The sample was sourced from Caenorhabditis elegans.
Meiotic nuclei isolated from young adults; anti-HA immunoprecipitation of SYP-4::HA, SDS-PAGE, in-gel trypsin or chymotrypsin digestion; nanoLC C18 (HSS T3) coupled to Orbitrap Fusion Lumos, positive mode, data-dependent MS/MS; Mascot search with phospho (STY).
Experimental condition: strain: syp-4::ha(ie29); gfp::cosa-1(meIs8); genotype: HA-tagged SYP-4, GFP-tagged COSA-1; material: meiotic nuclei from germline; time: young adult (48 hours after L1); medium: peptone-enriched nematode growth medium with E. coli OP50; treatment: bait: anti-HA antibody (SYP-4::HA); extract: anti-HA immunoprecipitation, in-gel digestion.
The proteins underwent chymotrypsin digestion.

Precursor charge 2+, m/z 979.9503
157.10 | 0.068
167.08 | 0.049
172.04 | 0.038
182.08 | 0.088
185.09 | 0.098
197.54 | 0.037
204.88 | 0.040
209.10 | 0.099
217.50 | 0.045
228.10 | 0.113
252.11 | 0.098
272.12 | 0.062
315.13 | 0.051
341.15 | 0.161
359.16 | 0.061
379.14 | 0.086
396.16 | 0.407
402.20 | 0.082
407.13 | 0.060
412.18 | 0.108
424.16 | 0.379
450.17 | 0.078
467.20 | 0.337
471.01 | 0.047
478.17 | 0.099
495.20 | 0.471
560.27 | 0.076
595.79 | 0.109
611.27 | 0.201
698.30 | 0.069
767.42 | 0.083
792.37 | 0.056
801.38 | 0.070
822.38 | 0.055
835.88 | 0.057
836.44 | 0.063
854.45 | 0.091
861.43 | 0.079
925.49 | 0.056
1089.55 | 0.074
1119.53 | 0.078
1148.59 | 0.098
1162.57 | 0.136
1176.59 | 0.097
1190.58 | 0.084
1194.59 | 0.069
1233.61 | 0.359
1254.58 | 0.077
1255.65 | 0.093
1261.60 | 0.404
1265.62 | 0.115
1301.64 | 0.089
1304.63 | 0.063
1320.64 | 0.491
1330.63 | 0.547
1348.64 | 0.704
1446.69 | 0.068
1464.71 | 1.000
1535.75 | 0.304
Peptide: GDNHAPIRSGNAASPSSSAY
Estimated probability: 90%
Mods: none
Elemental formula: C80H123N27O31
Calculated mass: 1957.8878 Da
Intensity explained: 78%
Cleavages seen: 9 of 19
From protein: Peptidase M16 N-terminal domain-containing protein (ucr-2.2, Q22370)
Protein's organism: Caenorhabditis elegans
Observed mass: 1957.886 Da
Interpreted peaks: internal-SP-CO at 157.10 | internal-SP-H2O at 167.08 | y1 at 182.08 | internal-SP at 185.09 | internal-HA at 209.10 | internal-NH at 252.11 | internal-SPS at 272.12 | internal-SPSS at 359.16 | a4 at 396.16 | b4-NH3 at 407.13 | b4 at 424.16 | a5 at 467.20 | b5-NH3 at 478.17 | b5 at 495.20 | b11²⁺ at 560.27 | b12²⁺ at 595.79 | y6 at 611.27 | y7 at 698.30 | b17-H2O²⁺ at 801.38 | b8 at 861.43 | b11 at 1119.53 | a12 at 1162.57 | b12 at 1190.58 | a13 at 1233.61 | y13 at 1254.58 | b13 at 1261.60 | a14 at 1320.64 | b14-H2O at 1330.63 | b14 at 1348.64 | y15-H2O at 1446.69 | y15 at 1464.71 | y16 at 1535.75